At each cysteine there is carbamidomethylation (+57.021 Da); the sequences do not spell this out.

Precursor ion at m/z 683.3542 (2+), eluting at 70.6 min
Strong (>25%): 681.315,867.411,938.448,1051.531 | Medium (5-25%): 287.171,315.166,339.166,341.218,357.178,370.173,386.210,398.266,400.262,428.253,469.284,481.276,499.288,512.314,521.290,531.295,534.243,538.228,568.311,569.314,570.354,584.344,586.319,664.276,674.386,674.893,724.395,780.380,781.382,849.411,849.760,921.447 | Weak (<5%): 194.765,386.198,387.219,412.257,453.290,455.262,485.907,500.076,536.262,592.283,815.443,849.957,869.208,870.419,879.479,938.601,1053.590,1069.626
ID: SGGLLASVFGMGGGR [0.90]
Mods: none
Calculated monoisotopic mass: 1364.6871 Da
Intensity explained: 61%
Bonds covered: 6 of 14
Species: Chlamydomonas reinhardtii
Measured neutral mass: 1364.694 Da
Order taken from the database: S1-L4, G10-R15
Peak identities: y10 at 938.448; y9 at 867.411; y7 at 681.315; y11 at 1051.531; y6 at 534.243; a4 at 287.171; b6-H2O at 481.276; b6 at 499.288; internal GGLL at 341.218; b5 at 428.253; y8 at 780.380; b4 at 315.166; b7 at 586.319; y9-H2O at 849.411; b7-H2O at 568.311

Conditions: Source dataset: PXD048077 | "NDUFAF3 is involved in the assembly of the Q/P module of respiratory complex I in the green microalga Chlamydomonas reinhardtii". Organism of origin: Chlamydomonas reinhardtii. Conditions of this sample: material: purified mitochondria; extract: immunoprecipitation eluate. Digest: trypsin. Tandem mass spectra were obtained on Q Exactive.